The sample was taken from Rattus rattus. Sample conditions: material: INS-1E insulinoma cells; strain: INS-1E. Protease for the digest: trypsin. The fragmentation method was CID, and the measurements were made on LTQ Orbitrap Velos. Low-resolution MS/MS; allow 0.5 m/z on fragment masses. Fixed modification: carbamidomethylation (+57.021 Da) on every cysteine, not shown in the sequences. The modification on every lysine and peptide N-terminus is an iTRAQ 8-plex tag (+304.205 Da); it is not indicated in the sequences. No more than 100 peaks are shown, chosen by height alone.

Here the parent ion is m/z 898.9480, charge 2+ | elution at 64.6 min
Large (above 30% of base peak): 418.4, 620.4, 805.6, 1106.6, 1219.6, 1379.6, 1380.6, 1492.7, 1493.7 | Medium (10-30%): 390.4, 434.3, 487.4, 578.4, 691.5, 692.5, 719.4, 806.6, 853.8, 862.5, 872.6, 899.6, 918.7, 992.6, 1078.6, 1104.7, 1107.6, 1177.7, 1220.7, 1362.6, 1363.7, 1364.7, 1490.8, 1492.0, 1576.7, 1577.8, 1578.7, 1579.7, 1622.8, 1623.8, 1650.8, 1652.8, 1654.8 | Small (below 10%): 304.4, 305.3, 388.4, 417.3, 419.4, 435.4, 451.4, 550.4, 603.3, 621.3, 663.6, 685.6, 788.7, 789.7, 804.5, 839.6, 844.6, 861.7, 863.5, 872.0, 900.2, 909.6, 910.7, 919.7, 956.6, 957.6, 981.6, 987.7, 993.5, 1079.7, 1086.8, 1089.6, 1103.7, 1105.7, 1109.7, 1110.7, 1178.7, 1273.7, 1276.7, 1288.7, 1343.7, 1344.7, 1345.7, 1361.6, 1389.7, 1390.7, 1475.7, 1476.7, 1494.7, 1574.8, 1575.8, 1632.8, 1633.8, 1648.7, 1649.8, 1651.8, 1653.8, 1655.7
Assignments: a(1) 390.4, y(4)-NH3 417.3, b(1) 418.4, b(1) isotope 419.4, y(4) 434.3, y(4) isotope 435.4, a(2) 550.4, b(2) 578.4, y(6)-NH3 603.3, y(6) 620.4, y(6) isotope 621.3, a(3) 663.6, b(3) 691.5, y(7) 719.4, b(4)-NH3 788.7, b(4) 805.6, b(4) isotope 806.6, y(8)-NH3 862.5, y(8)-NH3 isotope 863.5, b(5) 918.7, b(5) isotope 919.7, y(9) 992.6, y(9) isotope 993.5, b(6) 1078.6, b(6) isotope 1079.7, y(10)-NH3 1089.6, y(10) 1106.6, y(10) isotope 1107.6, b(7) 1177.7, b(7) isotope 1178.7, y(11) 1219.6, y(11) isotope 1220.7, y(12)-H2O 1361.6, y(12)-NH3 1362.6, b(9) 1363.7, b(9) isotope 1364.7, y(12) 1379.6, y(12) isotope 1380.6, b(11)-NH3 1490.8, b(11)-NH3 isotope 1492.0, b(12) 1622.8, b(12) isotope 1623.8
Best hit: LCLNICVGESGDR
Confidence: high
Alternatives: n/a
Theoretical neutral mass: 1795.8864 Da | Precursor mass error: -2.7 ppm | Matched intensity: 57% | Protein match: Large ribosomal subunit protein uL5 (Rpl11, P62914) | Position in protein: 20-32 | Observed mass: 1795.881 Da | Order not shown by the fragments: G8-E9, S10-D12